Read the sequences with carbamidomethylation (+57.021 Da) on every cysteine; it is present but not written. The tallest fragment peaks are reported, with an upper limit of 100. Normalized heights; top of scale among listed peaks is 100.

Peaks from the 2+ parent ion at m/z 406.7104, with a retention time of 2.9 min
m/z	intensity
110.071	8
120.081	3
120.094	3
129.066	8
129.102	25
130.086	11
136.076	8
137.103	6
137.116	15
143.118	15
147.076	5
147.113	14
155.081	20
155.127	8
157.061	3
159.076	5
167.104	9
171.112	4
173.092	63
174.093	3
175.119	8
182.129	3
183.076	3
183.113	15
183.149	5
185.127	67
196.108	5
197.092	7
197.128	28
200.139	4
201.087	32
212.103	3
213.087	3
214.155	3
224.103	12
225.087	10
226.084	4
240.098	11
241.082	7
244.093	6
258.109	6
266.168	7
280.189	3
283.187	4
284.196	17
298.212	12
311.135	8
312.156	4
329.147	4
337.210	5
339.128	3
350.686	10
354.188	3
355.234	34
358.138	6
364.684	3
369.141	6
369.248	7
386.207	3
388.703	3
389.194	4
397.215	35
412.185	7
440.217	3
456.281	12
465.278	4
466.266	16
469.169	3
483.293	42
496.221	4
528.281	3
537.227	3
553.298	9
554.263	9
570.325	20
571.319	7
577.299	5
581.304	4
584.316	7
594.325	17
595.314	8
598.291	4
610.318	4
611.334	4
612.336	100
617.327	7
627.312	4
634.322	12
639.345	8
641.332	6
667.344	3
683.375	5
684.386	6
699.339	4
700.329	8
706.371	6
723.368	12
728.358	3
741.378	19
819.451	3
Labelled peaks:
185.127	y(1)
284.196	y(2)
355.234	y(3)
483.293	y(4)
612.336	y(5)
741.378	y(6)
201.087	b(2)
466.266	y(4)-NH3
594.325	y(5)-H2O
595.314	y(5)-NH3
723.368	y(6)-H2O
183.076	b(2)-H2O
173.092	a(2)
143.118	int(AV-CO)
171.112	int(AV)
240.098	int(EQ-H2O)
258.109	int(EQ)
311.135	int(EQA-H2O)
329.147	int(EQA)
Rank 1: AEEQAVR(+10.01)
Match probability: 0.99
Calculated mass: 811.4063 Da; Precursor error: -0.1 ppm; Bond coverage: 6 of 6; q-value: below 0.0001; Neutral mass: 811.406 Da; Residues the ladder does not order: none

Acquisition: Sample source (organism): Homo sapiens. Sample conditions: strain: PC-3; material: cells; extract: streptavidin pull-down of APEX-biotinylated proteins; silac mix: light empty-vector APEX control and heavy APEX-G3BP1. The protease used was trypsin. Instrument: Orbitrap Fusion Lumos; fragmentation: HCD.